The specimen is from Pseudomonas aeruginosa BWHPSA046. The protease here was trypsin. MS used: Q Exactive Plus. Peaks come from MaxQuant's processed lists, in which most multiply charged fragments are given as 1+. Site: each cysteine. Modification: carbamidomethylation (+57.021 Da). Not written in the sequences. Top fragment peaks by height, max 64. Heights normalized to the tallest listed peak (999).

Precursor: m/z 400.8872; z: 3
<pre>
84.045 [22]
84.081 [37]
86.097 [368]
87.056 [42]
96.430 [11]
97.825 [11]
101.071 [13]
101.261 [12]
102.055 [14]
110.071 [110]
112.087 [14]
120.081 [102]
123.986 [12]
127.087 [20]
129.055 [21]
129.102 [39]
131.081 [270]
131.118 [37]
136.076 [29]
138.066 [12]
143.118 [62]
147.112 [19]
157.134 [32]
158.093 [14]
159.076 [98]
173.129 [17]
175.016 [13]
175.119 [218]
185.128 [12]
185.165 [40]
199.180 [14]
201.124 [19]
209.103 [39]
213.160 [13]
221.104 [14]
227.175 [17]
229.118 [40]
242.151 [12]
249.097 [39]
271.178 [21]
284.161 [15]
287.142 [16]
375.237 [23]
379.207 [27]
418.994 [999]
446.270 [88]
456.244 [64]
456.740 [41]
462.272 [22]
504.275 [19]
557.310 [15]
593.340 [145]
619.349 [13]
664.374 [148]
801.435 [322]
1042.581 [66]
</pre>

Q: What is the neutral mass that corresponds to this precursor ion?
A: Evaluating 3 × (m/z − 1.00728) gives 1199.640 Da.

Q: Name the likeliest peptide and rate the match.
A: SALQHAFALSR, probability 99%

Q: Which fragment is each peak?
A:
86.097	imm(L/I)
801.435	y7
131.081	a2
175.119	y1
664.374	y6
593.340	y5
110.071	imm(H)
120.081	imm(F)
159.076	b2
446.270	y4
1042.581	y9
456.244	y8-H2O²⁺
456.740	y8-NH3²⁺
209.103	int(HA)
157.134	int(AL-CO)
379.207	int(LQH)
375.237	y3
84.045	imm(Q-NH3)
201.124	int(LS)
173.129	int(LS-CO)
557.310	y10²⁺
158.093	y1-NH3
112.087	imm(R-NH3)
101.071	imm(Q)
185.128	int(AL)
242.151	int(LQ)